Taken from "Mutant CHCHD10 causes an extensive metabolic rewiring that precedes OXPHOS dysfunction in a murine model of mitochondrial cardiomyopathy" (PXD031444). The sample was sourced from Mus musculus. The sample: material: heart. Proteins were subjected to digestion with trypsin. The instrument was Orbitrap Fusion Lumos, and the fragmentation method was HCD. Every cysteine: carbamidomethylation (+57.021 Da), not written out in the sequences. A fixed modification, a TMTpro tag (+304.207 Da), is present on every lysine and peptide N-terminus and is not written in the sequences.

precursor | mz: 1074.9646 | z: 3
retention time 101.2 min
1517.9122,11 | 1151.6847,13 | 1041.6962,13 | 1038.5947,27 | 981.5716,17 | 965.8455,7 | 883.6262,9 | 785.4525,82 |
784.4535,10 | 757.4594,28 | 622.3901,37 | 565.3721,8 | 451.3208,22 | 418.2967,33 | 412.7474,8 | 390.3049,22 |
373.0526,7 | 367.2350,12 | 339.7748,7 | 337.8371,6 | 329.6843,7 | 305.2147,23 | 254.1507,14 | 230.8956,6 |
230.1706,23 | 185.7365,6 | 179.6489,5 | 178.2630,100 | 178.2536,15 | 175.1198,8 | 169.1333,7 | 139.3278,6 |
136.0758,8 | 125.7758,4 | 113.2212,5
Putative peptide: IFGYPVGIIGNNGVLFSESAKK
ID confidence: confident
Formula: C132[13C]21H243N29[15N]6O39
Precursor mass error: +2.7 ppm
Share of listed intensity explained: 61%
Protein match: Methylcrotonoyl-CoA carboxylase beta chain, mitochondrial (Mccc2, Q3ULD5)
Position in protein: 362-383
Observed mass: 3221.872 Da
Order taken from the database: P5-V6, I9-V14, L15-E18, S19-A20
Marked peaks: 136.08 imm(Y), 254.15 int. PVG, 305.21 cleaved tag, 367.24 int. PVGI, 390.30 a1+, 418.30 b1+, 451.32 y1+, 565.37 b2+, 622.39 b3+, 757.46 a4+, 785.45 b4+, 883.63 y2+, 981.57 b6+, 1038.59 b7+, 1041.70 y4+, 1151.68 b8+, 1517.91 y8+